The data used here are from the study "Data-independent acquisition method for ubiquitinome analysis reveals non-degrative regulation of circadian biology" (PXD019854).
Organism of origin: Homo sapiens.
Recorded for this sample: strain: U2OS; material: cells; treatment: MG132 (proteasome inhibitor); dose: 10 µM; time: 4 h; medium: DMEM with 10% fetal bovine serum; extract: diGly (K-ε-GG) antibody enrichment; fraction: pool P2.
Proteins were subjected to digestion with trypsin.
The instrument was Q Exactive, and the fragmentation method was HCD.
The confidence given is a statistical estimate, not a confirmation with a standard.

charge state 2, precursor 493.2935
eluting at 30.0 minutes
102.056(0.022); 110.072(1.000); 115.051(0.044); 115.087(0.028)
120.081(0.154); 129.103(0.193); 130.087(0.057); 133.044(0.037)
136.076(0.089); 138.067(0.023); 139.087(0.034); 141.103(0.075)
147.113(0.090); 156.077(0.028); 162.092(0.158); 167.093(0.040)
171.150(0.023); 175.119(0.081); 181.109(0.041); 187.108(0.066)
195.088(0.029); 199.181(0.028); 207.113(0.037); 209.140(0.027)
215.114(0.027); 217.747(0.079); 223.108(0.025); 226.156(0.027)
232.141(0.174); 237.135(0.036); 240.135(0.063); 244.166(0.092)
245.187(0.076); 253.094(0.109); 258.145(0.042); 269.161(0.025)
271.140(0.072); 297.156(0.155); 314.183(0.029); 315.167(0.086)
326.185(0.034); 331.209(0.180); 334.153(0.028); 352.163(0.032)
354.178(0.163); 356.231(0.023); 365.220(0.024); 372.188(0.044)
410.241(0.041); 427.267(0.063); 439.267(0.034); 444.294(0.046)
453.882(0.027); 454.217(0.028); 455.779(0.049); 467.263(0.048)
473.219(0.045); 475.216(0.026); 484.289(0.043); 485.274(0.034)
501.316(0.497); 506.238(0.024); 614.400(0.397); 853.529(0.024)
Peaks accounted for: 175.12 y1 +R | 232.14 y2 +G | 331.21 y3 +V | 444.29 y4 +I | 501.32 y5 +G | 614.40 y6 +I | 372.19 b2 +EK[GG] | 485.27 b3 +I | 215.11 y2-NH3 | 314.18 y3-NH3 | 427.27 y4-NH3 | 354.18 b2-H2O | 467.26 b3-H2O | 102.06 a1 | 484.29 precursor-H2O^2
Top candidate: EK[GG]IGIVGR
Probability correct: 65%
Not ruled out: EK[GG]LGIVGR - 35%
Leucine and isoleucine cannot be told apart here.
Observed mass: 984.572 Da